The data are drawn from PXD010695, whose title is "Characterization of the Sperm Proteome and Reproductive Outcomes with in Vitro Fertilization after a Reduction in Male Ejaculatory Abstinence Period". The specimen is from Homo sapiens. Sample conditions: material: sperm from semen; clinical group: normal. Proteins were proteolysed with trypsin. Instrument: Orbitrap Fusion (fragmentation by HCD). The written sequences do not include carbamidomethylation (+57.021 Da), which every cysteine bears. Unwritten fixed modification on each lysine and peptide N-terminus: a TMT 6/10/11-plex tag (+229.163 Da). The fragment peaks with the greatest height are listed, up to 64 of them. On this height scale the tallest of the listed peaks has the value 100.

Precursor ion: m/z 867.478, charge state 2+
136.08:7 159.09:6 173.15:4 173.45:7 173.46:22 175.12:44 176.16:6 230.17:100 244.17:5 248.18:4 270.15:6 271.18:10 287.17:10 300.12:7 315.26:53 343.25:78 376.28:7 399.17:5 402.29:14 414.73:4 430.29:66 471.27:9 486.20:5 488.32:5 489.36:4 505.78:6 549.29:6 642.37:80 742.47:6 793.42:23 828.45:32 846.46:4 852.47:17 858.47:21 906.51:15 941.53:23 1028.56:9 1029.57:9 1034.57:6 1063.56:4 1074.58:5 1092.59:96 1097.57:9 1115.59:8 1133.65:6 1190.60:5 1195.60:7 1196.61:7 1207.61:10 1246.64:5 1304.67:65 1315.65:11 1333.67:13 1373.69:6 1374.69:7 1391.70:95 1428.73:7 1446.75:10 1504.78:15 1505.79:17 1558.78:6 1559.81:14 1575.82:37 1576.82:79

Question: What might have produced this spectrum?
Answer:
1. ISPDWISSMSIIR (99%)

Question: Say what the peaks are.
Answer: {"175.12": "y1", "488.32": "y4", "793.42": "y7", "906.51": "y8", "1092.59": "y9", "1207.61": "y10", "1304.67": "y11", "1391.70": "y12", "343.25": "b1", "430.29": "b2", "642.37": "b4", "828.45": "b5", "941.53": "b6", "1028.56": "b7", "1115.59": "b8", "1246.64": "b9", "1333.67": "b10", "1446.75": "b11", "271.18": "y2-NH3", "1074.58": "y9-H2O", "1190.60": "y10-NH3", "1373.69": "y12-H2O", "1315.65": "b10-H2O", "1428.73": "b11-H2O", "315.26": "a1", "402.29": "a2", "858.47": "prec-H2O++", "300.12": "SPD internal", "399.17": "PDW internal", "486.20": "SPDW internal", "159.09": "W immonium", "230.17": "cleaved tag", "1029.57": "b7 iso1", "1374.69": "y12-H2O iso1"}

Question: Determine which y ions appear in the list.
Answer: y1, y4, y7, y8, y9, y10, y11 and y12.

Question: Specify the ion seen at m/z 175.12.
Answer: What appears at m/z 175.12 is y1, namely the last residue (R), charge 1+.